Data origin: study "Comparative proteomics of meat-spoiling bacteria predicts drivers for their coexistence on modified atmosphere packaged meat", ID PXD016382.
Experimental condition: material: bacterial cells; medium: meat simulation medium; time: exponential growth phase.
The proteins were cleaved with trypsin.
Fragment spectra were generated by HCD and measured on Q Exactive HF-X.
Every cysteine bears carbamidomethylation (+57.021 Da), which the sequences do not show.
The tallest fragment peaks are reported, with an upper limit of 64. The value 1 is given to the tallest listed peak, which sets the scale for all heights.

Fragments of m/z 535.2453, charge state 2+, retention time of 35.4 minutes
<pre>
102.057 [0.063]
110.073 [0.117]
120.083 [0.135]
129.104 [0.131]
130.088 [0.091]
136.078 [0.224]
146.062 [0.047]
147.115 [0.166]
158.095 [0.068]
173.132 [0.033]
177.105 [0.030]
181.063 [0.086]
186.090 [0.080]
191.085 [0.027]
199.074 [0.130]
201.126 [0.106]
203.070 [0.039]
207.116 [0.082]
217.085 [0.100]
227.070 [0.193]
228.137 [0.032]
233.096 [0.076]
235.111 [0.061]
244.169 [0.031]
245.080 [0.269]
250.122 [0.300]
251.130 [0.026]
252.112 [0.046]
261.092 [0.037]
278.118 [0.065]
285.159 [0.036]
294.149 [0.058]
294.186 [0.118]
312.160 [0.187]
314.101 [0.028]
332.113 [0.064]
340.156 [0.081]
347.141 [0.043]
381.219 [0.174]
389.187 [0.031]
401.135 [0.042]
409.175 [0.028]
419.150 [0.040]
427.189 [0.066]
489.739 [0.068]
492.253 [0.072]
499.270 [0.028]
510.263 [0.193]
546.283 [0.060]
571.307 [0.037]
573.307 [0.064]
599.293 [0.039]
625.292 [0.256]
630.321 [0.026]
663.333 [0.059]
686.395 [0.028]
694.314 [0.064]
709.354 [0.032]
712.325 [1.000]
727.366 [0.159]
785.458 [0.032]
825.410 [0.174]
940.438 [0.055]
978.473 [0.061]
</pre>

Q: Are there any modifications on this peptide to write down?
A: No, nothing to report.

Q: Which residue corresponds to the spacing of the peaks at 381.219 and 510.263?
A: The residue mass of glutamate (E) is 129.043, which matches the gap of 129.044.

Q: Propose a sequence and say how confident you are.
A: EDISDESFK
Confidence: confident, 99%

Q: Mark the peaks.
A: 102.057 [a1] | 120.083 [imm. F] | 129.104 [y1-H2O] | 130.088 [y1-NH3] | 147.115 [y1] | 173.132 [IS-CO internal] | 201.126 [IS internal] | 203.070 [SD internal] | 207.116 [SF-CO internal] | 217.085 [a2] | 227.070 [b2-H2O] | 235.111 [SF internal] | 245.080 [b2] | 294.186 [y2] | 314.101 [SDE-H2O internal] | 332.113 [SDE internal] | 340.156 [b3-H2O] | 381.219 [y3] | 419.150 [SDES internal] | 427.189 [b4-H2O] | 492.253 [y4-H2O] | 510.263 [y4] | 625.292 [y5] | 694.314 [y6-H2O] | 712.325 [y6] | 825.410 [y7] | 940.438 [y8]

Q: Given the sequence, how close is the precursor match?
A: The m/z calculates to 535.2378, so the error is +13.9 ppm.

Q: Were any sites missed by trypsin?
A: There are none.

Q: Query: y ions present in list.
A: y1, y2, y3, y4, y5, y6, y7 and y8.